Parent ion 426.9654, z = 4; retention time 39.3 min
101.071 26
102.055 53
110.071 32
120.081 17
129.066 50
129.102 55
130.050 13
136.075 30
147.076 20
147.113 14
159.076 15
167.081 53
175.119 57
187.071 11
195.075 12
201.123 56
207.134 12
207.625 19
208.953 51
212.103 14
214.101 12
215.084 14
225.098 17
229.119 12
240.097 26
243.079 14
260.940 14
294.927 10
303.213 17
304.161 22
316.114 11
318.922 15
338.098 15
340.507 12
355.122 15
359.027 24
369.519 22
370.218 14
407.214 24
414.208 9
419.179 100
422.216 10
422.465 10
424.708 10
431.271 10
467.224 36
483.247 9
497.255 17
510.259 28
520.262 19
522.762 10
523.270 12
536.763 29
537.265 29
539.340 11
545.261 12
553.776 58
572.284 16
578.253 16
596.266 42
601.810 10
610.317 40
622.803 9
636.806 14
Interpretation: EQDLLSHEQKGRHQ [highly likely]
Theoretical neutral mass: 1703.8339 Da; Precursor mass error: -0.8 ppm; Bonds covered: 6 of 13; From protein: Semenogelin-1 (SEMG1, P04279); Species: Homo sapiens
Matched peaks: 147.076: y1 | 497.255: y4 | 510.259: y8++ | 340.507: y8+++ | 553.776: y9++ | 369.519: y9+++ | 610.317: y10++ | 407.214: y10+++ | 483.247: y12+++ | 520.262: b13+++ | 129.066: y1-H2O | 130.050: y1-NH3 | 545.261: y9-NH3++ | 601.810: y10-NH3++ | 240.097: b2-H2O | 355.122: b3-H2O | 102.055: a1 | 422.465: precursor-H2O++++ | 467.224: int(LSHE) | 101.071: Q immonium | 110.071: H immonium

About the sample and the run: The sample comes from Homo sapiens. The sample: strain: primary erythroid progenitor (CFU-E) cells; material: whole cell lysate; clinical group: healthy donor; treatment: unstimulated, growth factor deprived; method: label-free LC-MS/MS, Q Exactive. Tandem mass spectra were obtained by HCD.